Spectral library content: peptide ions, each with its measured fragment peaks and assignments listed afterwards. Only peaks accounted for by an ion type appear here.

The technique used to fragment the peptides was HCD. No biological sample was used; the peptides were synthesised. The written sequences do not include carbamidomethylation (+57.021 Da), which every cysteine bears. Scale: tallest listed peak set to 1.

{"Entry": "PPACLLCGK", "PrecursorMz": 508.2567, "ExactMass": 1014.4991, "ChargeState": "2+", "peaks": [[129.102, 0.54, "y1-H2O"], [130.086, 0.16, "y1-NH3"], [133.043, 0.24, "immonium C(cam)"], [141.102, 0.35, "int PA-CO"], [147.113, 0.19, "y1"], [167.118, 0.06, "a2"], [169.097, 0.29, "int PA"], [186.124, 0.14, "y2-H2O"], [187.108, 0.04, "y2-NH3"], [195.113, 0.11, "b2"], [204.134, 0.42, "y2"], [218.060, 0.04, "int CG"], [232.075, 0.10, "int AC"], [246.127, 0.11, "int CL-CO"], [266.149, 0.11, "b3"], [274.122, 0.19, "int CL"], [329.127, 0.59, "int PAC"], [345.157, 0.20, "int ACL"], [346.152, 0.11, "y3-H2O"], [347.137, 0.07, "y3-NH3"], [364.164, 1.00, "y3"], [387.205, 0.19, "int CLL"], [398.185, 0.06, "a4"], [426.180, 0.30, "b4"], [442.211, 0.49, "int PACL"], [458.243, 0.07, "int ACLL"], [459.730, 0.57, "y8^2"], [477.249, 0.50, "y4"], [511.270, 0.27, "a5"], [539.264, 0.39, "b5"], [547.237, 0.05, "int CLLC"], [555.295, 0.21, "int PACLL"], [590.335, 0.28, "y5"], [624.355, 0.20, "a6"], [652.348, 0.25, "b6"], [715.323, 0.07, "int PACLLC"], [750.363, 0.63, "y6"], [821.400, 0.75, "y7"], [918.453, 0.67, "y8"]]}
Conf.: almost certain, 99%

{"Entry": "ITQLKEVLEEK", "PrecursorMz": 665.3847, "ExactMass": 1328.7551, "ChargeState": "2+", "peaks": [[101.071, 0.06, "immonium Q"], [129.102, 0.18, "y1-H2O"], [130.086, 0.07, "y1-NH3"], [147.113, 0.20, "y1"], [187.145, 0.15, "a2"], [197.130, 0.07, "b2-H2O"], [215.139, 0.19, "b2"], [230.114, 0.06, "int TQ"], [258.145, 0.17, "y2-H2O"], [276.155, 0.39, "y2"], [325.187, 0.32, "b3-H2O"], [343.197, 0.26, "b3"], [387.191, 0.08, "y3-H2O"], [405.201, 0.10, "y3"], [428.285, 0.06, "a4"], [456.288, 0.11, "b4"], [518.286, 0.12, "y4"], [549.313, 0.23, "y9-H2O^2"], [549.807, 0.32, "y9-NH3^2"], [558.320, 0.51, "y9^2"], [599.844, 0.10, "y10-H2O^2"], [600.338, 0.08, "y10-NH3^2"], [608.842, 1.00, "y10^2"], [617.356, 0.14, "y5"], [656.385, 0.57, "parent-H2O^2"], [713.428, 0.06, "b6"], [746.392, 0.31, "y6"], [812.493, 0.16, "b7"], [874.488, 0.48, "y7"], [925.579, 0.10, "b8"], [987.570, 0.42, "y8"], [1054.605, 0.28, "b9"], [1098.622, 0.08, "y9-NH3"], [1115.635, 0.25, "y9"], [1183.673, 0.11, "b10"], [1216.696, 0.07, "y10"]]}
Conf.: almost certain, 99%

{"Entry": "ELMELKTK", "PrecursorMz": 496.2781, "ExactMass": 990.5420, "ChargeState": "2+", "peaks": [[129.102, 0.04, "y1-H2O"], [130.086, 0.01, "y1-NH3"], [147.113, 0.03, "y1"], [215.139, 0.27, "a2"], [225.123, 0.05, "b2-H2O"], [230.150, 0.02, "y2-H2O"], [242.186, 0.02, "int LK"], [243.134, 0.11, "b2"], [248.160, 0.07, "y2"], [261.090, 0.07, "int ME"], [300.689, 0.01, "y5-H2O^2"], [356.163, 0.09, "b3-H2O"], [358.244, 0.02, "y3-H2O"], [374.174, 0.03, "b3"], [375.215, 0.12, "y6^2"], [376.255, 0.09, "y3"], [431.757, 0.06, "y7^2"], [471.327, 0.01, "y4-H2O"], [485.205, 0.06, "b4-H2O"], [487.272, 1.00, "parent-H2O^2"], [489.339, 0.17, "y4"], [502.268, 0.01, "int MELK"], [503.212, 0.01, "b4"], [598.289, 0.01, "b5-H2O"], [600.372, 0.04, "y5-H2O"], [618.381, 0.20, "y5"], [731.411, 0.02, "y6-H2O"], [749.422, 0.35, "y6"], [827.433, 0.02, "b7-H2O"], [845.445, 0.02, "b7"], [862.503, 0.01, "y7"]]}
Conf.: almost certain, 99%

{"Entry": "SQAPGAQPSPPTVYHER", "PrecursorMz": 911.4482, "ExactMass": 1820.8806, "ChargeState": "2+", "peaks": [[175.119, 0.02, "y1"], [216.098, 0.08, "b2"], [226.119, 0.03, "int QP"], [287.135, 0.07, "b3"], [297.155, 0.01, "int QAP"], [304.164, 0.02, "y2"], [313.151, 0.02, "int QPS"], [354.177, 0.22, "int QAPG"], [423.199, 0.01, "b5-H2O"], [484.251, 0.01, "a6"], [494.236, 0.03, "b6-H2O"], [495.223, 0.02, "b6-NH3"], [499.753, 0.01, "y8^2"], [512.247, 0.07, "b6"], [538.264, 0.04, "int PGAQPS"], [591.799, 0.02, "y10^2"], [604.284, 0.07, "y4"], [612.310, 0.02, "a7"], [622.294, 0.05, "b7-H2O"], [623.281, 0.04, "b7-NH3"], [640.305, 0.17, "b7"], [646.823, 0.04, "y11-H2O^2"], [647.316, 0.05, "y11-NH3^2"], [703.353, 0.02, "y5"], [759.377, 0.03, "y14-H2O^2"], [759.873, 0.06, "b15^2"], [768.384, 1.00, "y14^2"], [794.892, 0.01, "y15-H2O^2"], [795.391, 0.02, "y15-NH3^2"], [803.902, 0.25, "y15^2"], [824.387, 0.04, "b9"], [901.448, 0.02, "y7"], [902.439, 0.07, "parent-H2O^2"], [902.938, 0.09, "parent-NH3^2"], [998.506, 0.20, "y8"], [1085.539, 0.03, "y9"], [1182.590, 0.76, "y10"], [1218.605, 0.01, "b13"], [1293.625, 0.02, "y11-NH3"], [1310.649, 0.09, "y11"], [1381.682, 0.02, "b14"], [1438.708, 0.03, "y13"], [1535.759, 0.10, "y14"], [1606.800, 0.01, "y15"]]}
Conf.: almost certain, 99%